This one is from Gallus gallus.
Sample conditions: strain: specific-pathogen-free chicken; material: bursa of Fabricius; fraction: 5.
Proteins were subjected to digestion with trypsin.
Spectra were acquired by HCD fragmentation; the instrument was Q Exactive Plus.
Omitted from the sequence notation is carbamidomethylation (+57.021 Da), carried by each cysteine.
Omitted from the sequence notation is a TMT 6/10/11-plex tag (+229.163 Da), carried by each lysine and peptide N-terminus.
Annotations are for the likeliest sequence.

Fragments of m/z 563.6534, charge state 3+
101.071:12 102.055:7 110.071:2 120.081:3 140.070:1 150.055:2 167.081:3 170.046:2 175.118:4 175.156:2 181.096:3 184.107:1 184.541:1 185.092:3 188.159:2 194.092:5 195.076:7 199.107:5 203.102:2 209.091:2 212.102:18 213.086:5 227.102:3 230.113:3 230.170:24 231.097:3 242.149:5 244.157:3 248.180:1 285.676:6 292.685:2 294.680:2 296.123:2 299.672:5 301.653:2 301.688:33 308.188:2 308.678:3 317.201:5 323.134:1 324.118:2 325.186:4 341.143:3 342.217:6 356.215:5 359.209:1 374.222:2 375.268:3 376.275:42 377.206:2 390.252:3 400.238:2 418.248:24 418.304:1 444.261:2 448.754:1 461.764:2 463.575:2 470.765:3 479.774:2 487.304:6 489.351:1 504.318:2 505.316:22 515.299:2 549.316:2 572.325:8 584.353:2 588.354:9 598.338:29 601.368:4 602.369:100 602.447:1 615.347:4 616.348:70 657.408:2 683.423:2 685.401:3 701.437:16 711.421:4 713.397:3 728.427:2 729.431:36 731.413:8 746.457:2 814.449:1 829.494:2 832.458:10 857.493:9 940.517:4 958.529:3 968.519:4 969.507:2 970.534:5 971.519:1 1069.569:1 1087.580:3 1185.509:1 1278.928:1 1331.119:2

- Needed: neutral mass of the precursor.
  1687.938 Da, where the mass equals 3 times (m/z − 1.00728).

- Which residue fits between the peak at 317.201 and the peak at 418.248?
  Difference 101.047, in line with threonine (T) (residue mass 101.048).

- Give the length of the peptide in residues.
  Residue count: 11.

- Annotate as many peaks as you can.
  [(376.275, "y1"), (505.316, "y2"), (602.369, "y3"), (301.688, "y3++"), (731.413, "y4"), (832.458, "y5"), (317.201, "b1"), (418.248, "b2"), (515.299, "b3"), (616.348, "b4"), (729.431, "b5"), (857.493, "b6"), (958.529, "b7"), (1087.580, "b8"), (244.157, "y2-H2O++"), (584.353, "y3-H2O"), (292.685, "y3-H2O++"), (713.397, "y4-H2O"), (814.449, "y5-H2O"), (400.238, "b2-H2O"), (598.338, "b4-H2O"), (711.421, "b5-H2O"), (1069.569, "b8-H2O"), (390.252, "a2"), (487.304, "a3"), (588.354, "a4"), (701.437, "a5"), (829.494, "a6"), (181.096, "int(TP-H2O)"), (199.107, "int(TP)"), (203.102, "int(TE-CO)"), (209.091, "int(EP-H2O)"), (212.102, "int(QT-H2O)"), (213.086, "int(TE-H2O)"), (227.102, "int(EP)"), (230.113, "int(QT)"), (231.097, "int(TE)"), (242.149, "int(IQ)"), (101.071, "Q immonium"), (102.055, "E immonium"), (230.170, "whole tag")]

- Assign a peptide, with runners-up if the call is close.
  {"STPTIQTEPEK": "99%"}

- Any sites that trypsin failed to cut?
  Zero.